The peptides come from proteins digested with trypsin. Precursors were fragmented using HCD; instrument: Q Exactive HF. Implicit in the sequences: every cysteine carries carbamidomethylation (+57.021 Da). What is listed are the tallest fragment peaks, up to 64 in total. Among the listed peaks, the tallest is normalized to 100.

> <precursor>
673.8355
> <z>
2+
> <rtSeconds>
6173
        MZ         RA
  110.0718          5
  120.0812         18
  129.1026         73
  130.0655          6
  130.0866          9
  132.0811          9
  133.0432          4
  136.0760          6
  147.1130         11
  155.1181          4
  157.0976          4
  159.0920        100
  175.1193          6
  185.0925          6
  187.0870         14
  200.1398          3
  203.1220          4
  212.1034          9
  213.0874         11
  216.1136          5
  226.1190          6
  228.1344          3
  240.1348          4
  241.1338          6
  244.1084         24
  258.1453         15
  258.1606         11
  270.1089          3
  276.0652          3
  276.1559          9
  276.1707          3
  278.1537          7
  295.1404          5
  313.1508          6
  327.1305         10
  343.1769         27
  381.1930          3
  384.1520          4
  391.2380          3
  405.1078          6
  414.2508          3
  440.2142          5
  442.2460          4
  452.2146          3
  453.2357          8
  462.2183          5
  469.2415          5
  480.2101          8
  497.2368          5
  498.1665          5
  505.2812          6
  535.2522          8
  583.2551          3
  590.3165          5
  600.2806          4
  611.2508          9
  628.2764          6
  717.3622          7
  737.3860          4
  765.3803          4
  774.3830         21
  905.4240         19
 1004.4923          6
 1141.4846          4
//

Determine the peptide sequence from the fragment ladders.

The neutral mass is 1345.656 Da for the 2+ precursor at m/z 673.8355.

From a start of water plus a proton (19.018), the y ions read from the C-terminal end:
y1 147.1130: +128.0952 = K
y2 278.1537: +131.0407 = M
y3 391.2380: +113.0843 = L/I
y4 505.2812: +114.0432 = N
y6 717.3622: +212.0810 = tentatively D + P, order unknown
y7 774.3830: +57.0208 = G
y8 905.4240: +131.0410 = M
y9 1004.4923: +99.0683 = V
The whole peptide (MH+) lies 342.17 above the last y ion, matching tentatively R + W, order unknown

b ladder as read from the N-terminus, with a proton (1.007) as the base:
b 157.0976: +156.0903 = tentatively R, or G + V, order unknown
b 343.1769: +186.0793 = W
b 442.2460: +99.0691 = V

Putting the steps together: <156.0903>WVMG<212.0810>NLMK. This is not a full sequence. Mass does not tell L from I, so L stands for either.

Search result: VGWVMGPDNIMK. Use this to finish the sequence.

156.0903 = VG (calculated 156.090)
212.0810 = PD (calculated 212.080)
Calculated mass 1345.652 Da; observed 1345.656 Da.

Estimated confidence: very strong
What each peak is: [(147.1130, "y(1) +K"), (278.1537, "y(2) +M"), (391.2380, "y(3) +I"), (505.2812, "y(4) +N"), (717.3622, "y(6) +PD"), (774.3830, "y(7) +G"), (905.4240, "y(8) +M"), (1004.4923, "y(9) +V"), (157.0976, "b(2) +VG"), (343.1769, "b(3) +W"), (442.2460, "b(4) +V"), (130.0866, "y(1)-NH3"), (129.1026, "a(2)"), (414.2508, "a(4)"), (185.0925, "int(PD-CO)"), (200.1398, "int(NI-CO)"), (213.0874, "int(PD)"), (216.1136, "int(GW-CO)"), (228.1344, "int(NI)"), (244.1084, "int(GW)"), (270.1089, "int(GPD)"), (327.1305, "int(PDN)"), (384.1520, "int(GPDN)"), (440.2142, "int(PDNI)"), (159.0920, "imm W")]